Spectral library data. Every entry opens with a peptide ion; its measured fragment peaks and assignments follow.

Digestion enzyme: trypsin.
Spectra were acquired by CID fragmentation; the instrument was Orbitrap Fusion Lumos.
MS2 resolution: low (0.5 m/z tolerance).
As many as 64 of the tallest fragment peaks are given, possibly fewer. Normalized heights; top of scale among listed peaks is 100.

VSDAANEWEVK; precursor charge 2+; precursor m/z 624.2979
242.08 : 6%,
246.33 : 6%,
274.08 : 6% "a3",
284.48 : 6%,
285.25 : 5%,
302.27 : 4%,
345.18 : 9%,
356.98 : 4% "y3-H2O",
363.13 : 4%,
373.22 : 5%,
375.02 : 8% "y3",
382.10 : 5%,
397.90 : 4%,
400.21 : 5%,
423.71 : 4%,
426.04 : 6% "b5-H2O",
444.03 : 8% "b5",
449.64 : 4%,
478.03 : 4%,
508.11 : 4%,
509.01 : 10%,
510.72 : 8%,
524.06 : 6%,
525.06 : 6%,
530.91 : 4%,
541.01 : 5% "b6-NH3",
552.16 : 4%,
552.93 : 5%,
561.20 : 13% "y4",
567.55 : 13%,
574.66 : 11% "y10++",
578.91 : 5%,
580.03 : 9%,
586.37 : 4%,
589.08 : 9%,
592.26 : 5%,
596.46 : 4%,
597.28 : 7%,
598.10 : 11%,
601.56 : 100%,
602.30 : 8%,
606.26 : 61%,
607.21 : 19%,
615.13 : 66% "prec-H2O++",
663.02 : 6%,
669.90 : 6%,
690.33 : 7%,
804.19 : 33% "y6",
817.80 : 4%,
847.98 : 61%,
872.96 : 8%,
875.14 : 30% "y7",
892.43 : 7%,
946.20 : 18% "y8",
963.25 : 7%,
987.48 : 6%,
1002.23 : 8% "b9",
1005.24 : 11%,
1006.35 : 54%,
1061.33 : 31% "y9",
1083.28 : 5% "b10-H2O",
1084.45 : 6%,
1101.33 : 19% "b10",
1148.39 : 5% "y10"
Probability correct: 99%

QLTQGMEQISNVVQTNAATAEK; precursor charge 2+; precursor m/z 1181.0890
448.07 : 7% "y4",
511.17 : 13% "b5-NH3",
519.08 : 13% "y5",
642.01 : 8% "b6-NH3",
704.15 : 11% "y7",
770.89 : 13%,
805.28 : 30% "y8",
807.45 : 6%,
851.88 : 6% "y16++",
898.31 : 5% "b8-H2O",
899.16 : 7% "b8-NH3",
915.26 : 8% "y9-H2O",
916.24 : 17% "b8",
933.29 : 53% "y9",
994.36 : 7%,
1001.14 : 7%,
1009.84 : 12% "y19++",
1011.06 : 9%,
1012.27 : 43% "b9-NH3",
1014.23 : 5%,
1029.45 : 21% "b9",
1032.32 : 78% "y10",
1033.35 : 5% "y10 isotope",
1034.05 : 9%,
1058.96 : 6%,
1060.39 : 18% "y20++",
1079.04 : 6%,
1090.66 : 5%,
1098.21 : 12%,
1108.45 : 11%,
1116.59 : 9% "b10",
1121.55 : 7%,
1131.53 : 21% "y11",
1141.96 : 6%,
1148.88 : 6%,
1158.35 : 10%,
1162.68 : 9%,
1163.75 : 13%,
1171.98 : 25% "prec-H2O++",
1245.59 : 30% "y12",
1283.63 : 5%,
1294.30 : 7%,
1295.27 : 6%,
1300.63 : 6%,
1312.40 : 44% "b12-NH3",
1313.59 : 5% "b12-NH3 isotope",
1315.17 : 10%,
1329.66 : 17% "b12",
1332.65 : 100% "y13",
1334.11 : 7%,
1411.60 : 13% "b13-NH3",
1428.69 : 25% "b13",
1445.73 : 22% "y14",
1487.49 : 6%,
1539.82 : 5% "b14-NH3",
1556.62 : 15% "b14",
1573.71 : 13% "y15",
1640.01 : 6%,
1657.69 : 7% "b15",
1702.70 : 17% "y16",
1825.88 : 5% "b17-NH3",
1842.73 : 10% "b17",
1890.61 : 15% "y18",
1896.72 : 5% "b18-NH3"
Probability correct: 99%

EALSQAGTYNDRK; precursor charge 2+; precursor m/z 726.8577
296.18 : 4% "b3-H2O",
303.17 : 25% "y2",
365.21 : 3%,
383.13 : 8% "b4-H2O",
398.17 : 3%,
400.05 : 3%,
401.00 : 3%,
418.24 : 4% "y3",
469.09 : 4%,
487.41 : 3%,
493.04 : 4%,
511.12 : 5% "b5-H2O",
518.12 : 8%,
526.65 : 4% "y9++",
532.17 : 13% "y4",
545.79 : 3%,
552.55 : 3%,
555.16 : 4%,
561.09 : 6%,
564.89 : 3%,
570.04 : 28% "y10++",
575.56 : 3%,
582.04 : 17%,
583.02 : 4%,
600.04 : 10%,
609.32 : 4%,
617.80 : 7%,
622.09 : 3%,
626.60 : 36% "y11++",
652.40 : 3%,
653.74 : 5%,
656.98 : 4%,
662.19 : 27% "y12++",
678.05 : 7%,
678.85 : 9%,
687.11 : 4%,
694.02 : 3%,
695.28 : 22% "y5",
699.96 : 7%,
701.98 : 4%,
704.87 : 5%,
708.76 : 46%,
710.45 : 5%,
717.70 : 100% "prec-H2O++",
740.06 : 3%,
778.25 : 3% "y6-H2O",
796.22 : 16% "y6",
835.24 : 5% "y7-H2O",
836.22 : 9%,
853.17 : 72% "y7",
875.10 : 3%,
903.24 : 3%,
906.19 : 7%,
907.13 : 3%,
924.41 : 64% "y8",
1017.37 : 3% "b10-H2O",
1035.30 : 4%,
1052.46 : 18% "y9",
1132.48 : 4% "b11-H2O",
1139.46 : 21% "y10",
1150.46 : 22% "b11",
1288.54 : 3% "b12-H2O",
1306.66 : 5%,
1324.59 : 7%
Probability correct: 99%

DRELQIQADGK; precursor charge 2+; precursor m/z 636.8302
204.01 : 17% "y2",
319.15 : 5% "y3",
372.16 : 5% "y4-H2O",
384.01 : 5% "b3-NH3",
390.18 : 18% "y4",
401.41 : 6%,
411.97 : 4%,
430.55 : 5%,
480.97 : 12%,
482.98 : 6%,
500.05 : 7% "y5-H2O",
501.05 : 9% "y5-NH3 or y9++",
504.01 : 5%,
514.11 : 7% "b4",
518.29 : 11% "y5",
520.71 : 8%,
527.70 : 4%,
528.75 : 14%,
529.62 : 18%,
530.57 : 8%,
539.19 : 4%,
551.51 : 5%,
558.81 : 4%,
570.34 : 8%,
579.19 : 100% "y10++",
580.18 : 4%,
584.10 : 4%,
596.83 : 12%,
600.79 : 5%,
604.61 : 6%,
605.34 : 4%,
607.47 : 5%,
610.03 : 5%,
613.99 : 9%,
615.28 : 4%,
619.18 : 16%,
621.40 : 6%,
624.72 : 4%,
627.63 : 47% "prec-H2O++",
631.10 : 4% "y6",
641.97 : 8% "b5",
646.08 : 4%,
727.14 : 17%,
755.29 : 22% "b6",
759.14 : 4% "y7",
790.13 : 8%,
791.33 : 4%,
792.11 : 10%,
828.79 : 4%,
839.49 : 5%,
861.56 : 8%,
862.35 : 4%,
863.09 : 9%,
872.15 : 6%,
883.12 : 29% "b7",
926.27 : 4%,
954.31 : 21% "b8",
1001.40 : 7% "y9",
1034.41 : 7%,
1069.36 : 72% "b9",
1070.39 : 4% "b9 isotope",
1126.41 : 19% "b10",
1144.14 : 5%,
1144.87 : 7%
Probability correct: 99%

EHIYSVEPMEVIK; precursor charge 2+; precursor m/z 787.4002
249.04 : 11% "b2-H2O",
267.12 : 18% "b2",
359.20 : 5% "y3",
362.21 : 16%,
380.12 : 36% "b3",
442.13 : 6%,
460.13 : 4%,
481.09 : 4%,
497.09 : 6%,
525.17 : 14% "b4-H2O",
543.09 : 12% "b4",
543.94 : 3% "b4 isotope",
594.07 : 12%,
611.99 : 12% "b5-H2O",
628.05 : 4%,
630.05 : 9% "b5",
640.09 : 3%,
641.02 : 9%,
656.27 : 4%,
657.63 : 5% "b11++",
674.06 : 3%,
683.04 : 4%,
686.39 : 5%,
692.99 : 19%,
705.31 : 5%,
711.19 : 25% "b6-H2O",
716.18 : 38% "y6",
722.52 : 8%,
725.65 : 4%,
729.22 : 18% "b6",
737.37 : 4%,
742.18 : 8%,
751.02 : 4%,
759.40 : 4%,
764.15 : 4%,
769.07 : 55%,
770.09 : 15%,
778.14 : 45% "prec-H2O++",
806.22 : 7%,
827.02 : 4%,
840.15 : 17% "b7-H2O",
845.20 : 51% "y7",
846.23 : 4% "y7 isotope",
857.63 : 3%,
858.24 : 20% "b7",
863.08 : 18%,
928.19 : 8%,
944.33 : 26% "y8",
962.48 : 10%,
1030.77 : 4%,
1031.40 : 55% "y9",
1032.54 : 5% "y9 isotope",
1075.15 : 4%,
1114.46 : 26%,
1193.95 : 5%,
1194.66 : 100% "y10",
1197.55 : 6%,
1215.30 : 4% "b10",
1296.52 : 5% "b11-H2O",
1307.52 : 39% "y11",
1308.19 : 7%,
1314.47 : 4% "b11",
1409.56 : 5% "b12-H2O",
1427.58 : 8% "b12"
Probability correct: 99%

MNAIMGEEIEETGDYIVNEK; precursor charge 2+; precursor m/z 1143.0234
489.03 : 26%,
548.12 : 28%,
661.13 : 45%,
662.07 : 19%,
704.16 : 42%,
705.15 : 29%,
706.22 : 22%,
707.18 : 14%,
775.06 : 19%,
817.21 : 21%,
818.18 : 33%,
819.10 : 17%,
819.98 : 20%,
840.97 : 14%,
863.01 : 51% "y15++",
928.45 : 25% "y16++",
931.19 : 22%,
932.30 : 20%,
933.46 : 20%,
937.39 : 55% "y8",
955.06 : 32%,
961.60 : 15%,
972.16 : 15%,
989.28 : 29% "b9",
1021.43 : 18% "y9-NH3",
1038.32 : 46% "y9",
1044.24 : 14%,
1059.38 : 21%,
1060.41 : 24%,
1069.58 : 18%,
1070.74 : 16%,
1111.30 : 23%,
1124.92 : 23%,
1127.46 : 16%,
1128.51 : 16%,
1157.60 : 16%,
1167.58 : 31% "y10",
1223.33 : 17%,
1223.98 : 19%,
1225.31 : 20%,
1247.59 : 21% "b11",
1296.62 : 61% "y11",
1348.57 : 20% "b12",
1353.55 : 18%,
1409.61 : 30% "y12",
1444.66 : 14%,
1467.24 : 18%,
1472.57 : 22%,
1473.57 : 19%,
1474.54 : 28%,
1520.49 : 15% "b14",
1538.64 : 22% "y13",
1563.65 : 15%,
1580.81 : 24%,
1624.60 : 15%,
1668.01 : 15%,
1683.50 : 23% "b15",
1720.21 : 15%,
1724.73 : 71% "y15",
1725.68 : 100%,
1737.77 : 25%,
1796.66 : 26% "b16",
1855.79 : 30% "y16",
1895.79 : 26% "b17"
Probability correct: 99%